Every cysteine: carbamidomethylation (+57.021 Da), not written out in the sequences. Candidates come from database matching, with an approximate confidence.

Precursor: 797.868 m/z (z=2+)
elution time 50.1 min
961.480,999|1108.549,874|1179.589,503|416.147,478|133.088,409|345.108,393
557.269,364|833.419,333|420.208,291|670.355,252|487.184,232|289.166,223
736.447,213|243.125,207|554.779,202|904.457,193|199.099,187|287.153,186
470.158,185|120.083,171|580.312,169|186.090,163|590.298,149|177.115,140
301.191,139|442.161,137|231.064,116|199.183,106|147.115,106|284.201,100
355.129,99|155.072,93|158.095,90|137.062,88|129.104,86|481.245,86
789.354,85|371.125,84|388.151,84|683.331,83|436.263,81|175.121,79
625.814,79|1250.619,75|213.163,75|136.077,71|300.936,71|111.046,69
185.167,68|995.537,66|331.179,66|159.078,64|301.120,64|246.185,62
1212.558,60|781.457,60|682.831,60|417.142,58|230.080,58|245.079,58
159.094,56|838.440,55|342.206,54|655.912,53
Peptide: DDNAAFGAYLHMGGR (0.99)
Mods: none | Chemical formula: C68H99N21O22S | Calculated monoisotopic mass: 1593.6994 Da | Bond coverage: 12 of 14 | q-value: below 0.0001 | From protein: Elongation factor Ts (tsf, A0A2R8A0E4) | Position in protein: 147-161 | Organism: Carnobacterium divergens | Measured neutral mass: 1593.721 Da
Peak labels:
- 120.083: Imm-F
- 136.077: Imm-Y
- 158.095: y1-NH3
- 175.121: y1
- 186.090: internal NA
- 230.080: internal DN
- 231.064: b2
- 289.166: y3
- 301.120: internal DNA
- 345.108: b3
- 388.151: a4
- 416.147: b4
- 420.208: y4
- 470.158: b5-NH3
- 481.245: y9++
- 487.184: b5
- 554.779: y10++
- 557.269: y5
- 590.298: y11++
- 625.814: y12++
- 670.355: y6
- 789.354: p-NH3++
- 833.419: y7
- 904.457: y8
- 961.480: y9
- 1108.549: y10
- 1179.589: y11
- 1250.619: y12

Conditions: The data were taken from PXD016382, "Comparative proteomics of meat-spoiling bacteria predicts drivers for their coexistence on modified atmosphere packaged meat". Sample conditions: material: bacterial cells; medium: meat simulation medium; time: exponential growth phase. The digestion used trypsin. Which instrument and fragmentation? Q Exactive HF-X and HCD.